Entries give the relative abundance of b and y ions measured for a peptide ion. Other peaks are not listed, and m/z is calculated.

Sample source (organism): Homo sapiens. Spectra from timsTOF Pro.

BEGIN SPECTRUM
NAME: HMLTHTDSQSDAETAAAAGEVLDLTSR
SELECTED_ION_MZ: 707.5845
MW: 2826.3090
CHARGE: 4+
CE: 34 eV
262.1510 38 = y2; 269.1067 15 = b2; 402.2347 38 = y7²⁺; 418.6896 50 = b7²⁺; 476.2827 4 = y4;
483.2384 9 = b4; 526.2349 29 = b9²⁺; 569.7509 32 = b10²⁺; 591.3097 100 = y5; 601.8224 29 = y12²⁺;
620.2973 29 = b5; 627.2644 59 = b11²⁺; 662.7830 45 = b12²⁺; 704.3937 38 = y6; 727.3043 37 = b13²⁺;
777.8281 33 = b14²⁺; 803.4622 18 = y7; 813.3467 52 = b15²⁺; 836.3719 50 = b7; 848.8652 31 = b16²⁺;
884.3838 40 = b17²⁺; 919.9023 62 = b18²⁺; 932.5048 30 = y8; 948.4130 21 = b19²⁺; 989.5262 22 = y9;
1051.4625 31 = b9; 1060.5634 37 = y10; 1062.4685 30 = b21²⁺; 1131.6005 12 = y11; 1176.5240 27 = b23²⁺;
1202.6376 22 = y12; 1324.5586 14 = b12
END SPECTRUM

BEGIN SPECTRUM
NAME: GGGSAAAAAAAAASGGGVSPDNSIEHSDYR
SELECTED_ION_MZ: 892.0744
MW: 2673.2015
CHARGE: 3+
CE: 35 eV
338.1823 53 = y2; 401.1779 38 = b6; 453.2092 29 = y3; 472.2150 50 = b7; 503.7331 47 = y8²⁺;
540.2413 57 = y4; 543.2521 46 = b8; 614.2892 98 = b9; 666.7944 54 = y11²⁺; 677.3002 62 = y5;
685.3264 82 = b10; 710.3104 68 = y12²⁺; 756.3635 46 = b11; 827.4006 45 = b12; 888.8928 55 = y17²⁺;
898.4377 41 = b13; 924.4114 62 = y18²⁺; 959.9299 61 = y19²⁺; 985.4697 56 = b14; 995.4485 82 = y20²⁺;
1030.9670 40 = y21²⁺; 1066.4856 100 = y22²⁺; 1067.9911 53 = b26²⁺; 1102.0042 82 = y23²⁺; 1173.0413 55 = y25²⁺;
1208.5598 44 = y26²⁺; 1235.5287 18 = y10; 1419.6135 38 = y12
END SPECTRUM

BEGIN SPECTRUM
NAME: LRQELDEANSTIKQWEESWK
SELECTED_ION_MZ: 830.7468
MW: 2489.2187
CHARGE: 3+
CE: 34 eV
270.1924 90 = b2; 333.1921 77 = y2; 420.2242 100 = y3; 442.7273 69 = b7²⁺; 478.2458 29 = b8²⁺;
527.2936 48 = b4; 535.2673 54 = b9²⁺; 549.2667 40 = y4; 560.7747 53 = y8²⁺; 578.7833 94 = b10²⁺;
629.3071 84 = b11²⁺; 640.3777 53 = b5; 678.3093 55 = y5; 685.8492 86 = b12²⁺; 755.4046 81 = b6;
768.3781 68 = y12²⁺; 803.8966 85 = y13²⁺; 813.9259 60 = b14²⁺; 864.3887 64 = y6; 868.4179 72 = y14²⁺;
884.4472 56 = b7; 906.9656 41 = b15²⁺; 955.4843 58 = b8; 971.4869 7 = b16²⁺; 992.4472 35 = y7;
1036.0082 69 = b17²⁺; 1069.5272 50 = b9; 1079.5242 73 = b18²⁺; 1111.0240 48 = y18²⁺; 1120.5422 32 = y8;
1156.5593 39 = b10; 1233.6262 46 = y9; 1498.7860 18 = b13
END SPECTRUM

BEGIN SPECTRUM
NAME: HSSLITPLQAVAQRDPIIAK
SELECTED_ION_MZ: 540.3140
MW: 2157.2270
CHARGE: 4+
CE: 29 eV
312.1302 19 = b3; 331.2340 49 = y3; 425.2143 100 = b4; 425.2451 32 = b8²⁺; 489.2744 78 = b9²⁺;
538.2984 99 = b5; 541.3708 25 = y5; 555.8351 74 = y10²⁺; 591.3537 88 = y11²⁺; 639.3461 58 = b6;
655.3830 75 = y12²⁺; 656.3978 76 = y6; 711.9250 51 = y13²⁺; 760.4514 31 = y14²⁺; 812.4988 55 = y7;
849.4828 42 = b8; 940.5574 33 = y8; 1110.6630 41 = y10
END SPECTRUM